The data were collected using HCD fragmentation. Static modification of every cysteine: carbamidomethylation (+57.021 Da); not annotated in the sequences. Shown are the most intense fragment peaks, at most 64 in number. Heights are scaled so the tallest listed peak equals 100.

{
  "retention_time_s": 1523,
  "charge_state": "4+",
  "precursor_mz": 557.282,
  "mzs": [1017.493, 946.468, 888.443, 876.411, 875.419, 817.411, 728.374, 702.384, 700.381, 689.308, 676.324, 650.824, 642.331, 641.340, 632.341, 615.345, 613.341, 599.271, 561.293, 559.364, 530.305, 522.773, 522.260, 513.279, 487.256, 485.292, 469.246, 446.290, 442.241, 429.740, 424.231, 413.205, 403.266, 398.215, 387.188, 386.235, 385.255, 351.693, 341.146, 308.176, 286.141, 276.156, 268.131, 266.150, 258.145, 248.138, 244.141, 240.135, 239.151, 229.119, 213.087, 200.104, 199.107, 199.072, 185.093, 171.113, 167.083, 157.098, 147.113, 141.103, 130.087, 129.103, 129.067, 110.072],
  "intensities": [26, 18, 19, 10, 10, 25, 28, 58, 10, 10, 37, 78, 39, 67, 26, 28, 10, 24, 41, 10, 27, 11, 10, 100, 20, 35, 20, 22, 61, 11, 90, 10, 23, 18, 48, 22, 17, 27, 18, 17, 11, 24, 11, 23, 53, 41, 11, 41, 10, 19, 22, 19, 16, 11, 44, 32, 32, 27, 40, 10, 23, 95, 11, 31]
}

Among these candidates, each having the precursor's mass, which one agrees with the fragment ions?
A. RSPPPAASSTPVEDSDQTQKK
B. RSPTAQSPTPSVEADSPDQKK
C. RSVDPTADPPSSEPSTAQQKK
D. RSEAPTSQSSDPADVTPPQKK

Best fit: B
Tally of matched b and y ions: 3 for A, 15 for B, 3 for C and 4 for D.

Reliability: 0.99
Peak labels: 513.279: b5+; 129.103: y1-H2O+; 424.231: b4-H2O+; 650.824: y12++; 641.340: b6+; 442.241: b4+; 702.384: y6+; 387.188: internal SVEA; 185.093: internal SP; 248.138: b5-H2O++; 147.113: y1+; 171.113: internal PT-CO; 167.083: internal SP-H2O; 728.374: b7+; 615.345: y5+; 157.098: internal SP-CO; 351.693: y6++; 1017.493: y9+; 817.411: y7+; 599.271: internal PSVEAD; 403.266: y3+; 130.087: y1-NH3+; 213.087: internal PD; 386.235: y3-NH3+; 200.104: internal AQ; 229.119: internal VE; 888.443: y8+; 341.146: internal PDQ; 308.176: y5++; 385.255: y3-H2O+; 199.107: internal PT; 268.131: internal SPT-H2O; 244.141: b2+; 286.141: internal SPT; 613.341: a6+; 413.205: internal PSVE